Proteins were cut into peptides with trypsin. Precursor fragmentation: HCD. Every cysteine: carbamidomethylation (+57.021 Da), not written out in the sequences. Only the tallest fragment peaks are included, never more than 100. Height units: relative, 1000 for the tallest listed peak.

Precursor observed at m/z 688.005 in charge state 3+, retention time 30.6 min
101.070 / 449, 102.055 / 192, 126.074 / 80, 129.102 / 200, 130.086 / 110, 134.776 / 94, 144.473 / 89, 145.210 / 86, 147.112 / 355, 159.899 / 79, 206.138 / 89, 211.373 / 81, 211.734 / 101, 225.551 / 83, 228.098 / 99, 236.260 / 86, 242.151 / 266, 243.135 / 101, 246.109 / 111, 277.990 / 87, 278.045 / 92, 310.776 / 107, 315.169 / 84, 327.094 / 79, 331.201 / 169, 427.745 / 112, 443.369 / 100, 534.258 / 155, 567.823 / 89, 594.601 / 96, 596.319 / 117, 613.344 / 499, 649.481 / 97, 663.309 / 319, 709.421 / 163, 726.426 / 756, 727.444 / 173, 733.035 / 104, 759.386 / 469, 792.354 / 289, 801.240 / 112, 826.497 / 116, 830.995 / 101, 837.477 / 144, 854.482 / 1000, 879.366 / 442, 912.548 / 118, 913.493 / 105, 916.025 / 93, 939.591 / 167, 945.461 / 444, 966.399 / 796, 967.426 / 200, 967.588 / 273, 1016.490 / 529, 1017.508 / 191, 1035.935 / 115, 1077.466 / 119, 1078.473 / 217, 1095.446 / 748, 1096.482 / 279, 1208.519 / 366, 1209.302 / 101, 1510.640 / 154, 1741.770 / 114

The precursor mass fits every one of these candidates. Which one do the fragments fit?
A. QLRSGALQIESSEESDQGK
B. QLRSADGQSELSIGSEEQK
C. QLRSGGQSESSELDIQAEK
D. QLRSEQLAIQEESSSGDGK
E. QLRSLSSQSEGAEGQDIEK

Option A. b and y ions matched: 11 for A, 2 for B, 2 for C, 2 for D and 2 for E.

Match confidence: high, 99%
Annotated peaks:
854.482 → b8
966.399 → y9
726.426 → b7
1095.446 → y10
613.344 → b6
101.070 → a1
879.366 → y8
1208.519 → y11
147.112 → y1
242.151 → b2
129.102 → y1-H2O
102.055 → Imm-E
534.258 → y5
596.319 → b6-NH3
427.745 → b8++
130.086 → y1-NH3
243.135 → IE internal
315.169 → y3-NH3